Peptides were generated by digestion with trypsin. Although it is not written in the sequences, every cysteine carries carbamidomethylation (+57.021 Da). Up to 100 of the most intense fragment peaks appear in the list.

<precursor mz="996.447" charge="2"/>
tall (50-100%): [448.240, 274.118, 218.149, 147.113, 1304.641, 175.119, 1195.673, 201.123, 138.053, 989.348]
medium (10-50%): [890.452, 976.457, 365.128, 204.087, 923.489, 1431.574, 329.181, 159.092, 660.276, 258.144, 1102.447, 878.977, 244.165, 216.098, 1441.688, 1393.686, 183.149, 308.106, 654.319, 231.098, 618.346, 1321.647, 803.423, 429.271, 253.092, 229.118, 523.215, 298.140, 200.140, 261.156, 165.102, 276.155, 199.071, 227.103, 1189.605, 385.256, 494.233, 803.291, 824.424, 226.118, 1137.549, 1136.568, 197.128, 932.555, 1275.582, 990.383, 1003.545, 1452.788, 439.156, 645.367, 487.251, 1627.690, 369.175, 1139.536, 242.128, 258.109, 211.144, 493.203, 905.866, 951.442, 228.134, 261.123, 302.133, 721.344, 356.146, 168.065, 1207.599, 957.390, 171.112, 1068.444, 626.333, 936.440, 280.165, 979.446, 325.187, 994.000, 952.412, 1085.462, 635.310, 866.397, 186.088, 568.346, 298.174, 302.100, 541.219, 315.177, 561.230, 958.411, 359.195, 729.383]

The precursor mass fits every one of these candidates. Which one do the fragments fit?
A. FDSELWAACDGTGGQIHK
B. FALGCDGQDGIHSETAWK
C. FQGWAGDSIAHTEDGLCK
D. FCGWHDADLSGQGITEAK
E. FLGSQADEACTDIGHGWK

Option D, FCGWHDADLSGQGITEAK.

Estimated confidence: firm, 99%
What each peak is: y1 at 147.113, W immonium at 159.092, y2-H2O at 200.140, y2-NH3 at 201.123, y2 at 218.149, internal-LSG at 258.144, internal-DAD at 302.100, internal-TEA at 302.133, b2 at 308.106, y3-H2O at 329.181, b3 at 365.128, internal-HDAD at 439.156, y4 at 448.240, y6 at 618.346, y14++ at 721.344, y7-NH3 at 729.383, b6 at 803.291, y8 at 803.423, y9 at 890.452, b8 at 989.348, y10 at 1003.545, b9 at 1102.447, y12 at 1189.605, y13 at 1304.641, b13 at 1431.574, y14 at 1441.688, b15-H2O at 1627.690
Probably mixed in: KDLENANASLELAETSMR (2+), giving y1 at 175.119, y8 at 936.440, y10 at 1136.568, y11 at 1207.599, y12 at 1321.647